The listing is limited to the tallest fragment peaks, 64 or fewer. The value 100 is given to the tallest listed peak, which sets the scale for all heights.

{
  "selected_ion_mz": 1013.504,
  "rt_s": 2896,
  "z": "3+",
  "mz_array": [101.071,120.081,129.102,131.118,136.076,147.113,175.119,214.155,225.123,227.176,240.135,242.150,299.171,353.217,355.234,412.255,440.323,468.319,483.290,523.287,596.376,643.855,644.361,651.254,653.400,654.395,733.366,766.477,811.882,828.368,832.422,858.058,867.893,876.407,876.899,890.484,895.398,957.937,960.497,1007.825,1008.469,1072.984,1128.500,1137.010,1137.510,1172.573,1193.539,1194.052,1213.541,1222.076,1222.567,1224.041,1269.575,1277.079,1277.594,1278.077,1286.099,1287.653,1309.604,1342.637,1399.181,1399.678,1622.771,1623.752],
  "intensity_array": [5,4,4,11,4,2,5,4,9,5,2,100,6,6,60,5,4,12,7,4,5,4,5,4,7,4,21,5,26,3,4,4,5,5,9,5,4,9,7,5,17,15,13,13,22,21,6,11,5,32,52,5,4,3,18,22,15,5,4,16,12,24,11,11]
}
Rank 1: IQILQGLQETYEPSEHPDQVPC(cam)SLTR
Match probability: 0.99
Modifications: carbamidomethylation on C22; Monoisotopic mass: 3037.4815 Da; Intensity explained: 73%; Backbone bonds with an ion: 15 of 25; Order not shown by the fragments: I1-Q2, P13-H16, P17-D18, Q19-V20, P21-T25
Fragment ions:
* 101.071 = imm(Q)
* 136.076 = imm(Y)
* 175.119 = y1
* 214.155 = a2
* 225.123 = b2-NH3
* 227.176 = int(IL)
* 242.150 = b2
* 299.171 = int(LQG)
* 355.234 = b3
* 412.255 = int(ILQG)
* 440.323 = a4
* 468.319 = b4
* 483.290 = int(QILQ)
* 596.376 = b5
* 653.400 = b6
* 733.366 = y6
* 766.477 = b7
* 811.882 = y14(2+)
* 867.893 = y15-NH3(2+)
* 876.407 = y15(2+)
* 957.937 = y16(2+)
* 960.497 = y8
* 1007.825 = precursor-NH3(3+)
* 1008.469 = y17(2+)
* 1072.984 = y18(2+)
* 1128.500 = y19-NH3(2+)
* 1137.010 = y19(2+)
* 1137.510 = y19(2+) isotope
* 1172.573 = y10
* 1213.541 = y21-NH3(2+)
* 1222.076 = y21(2+)
* 1277.079 = y22-H2O(2+)
* 1277.594 = y22-NH3(2+)
* 1286.099 = y22(2+)
* 1342.637 = y23(2+)
* 1399.181 = y24(2+)
* 1399.678 = y24(2+) isotope
* 1622.771 = y14

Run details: The specimen is from Homo sapiens. Sample conditions: strain: HEK293T; medium: DMEM with 10% fetal calf serum and 2 mM glutamine; method: Q Exactive, HCD, label-free. Digestion: trypsin. Fragmentation was carried out by HCD.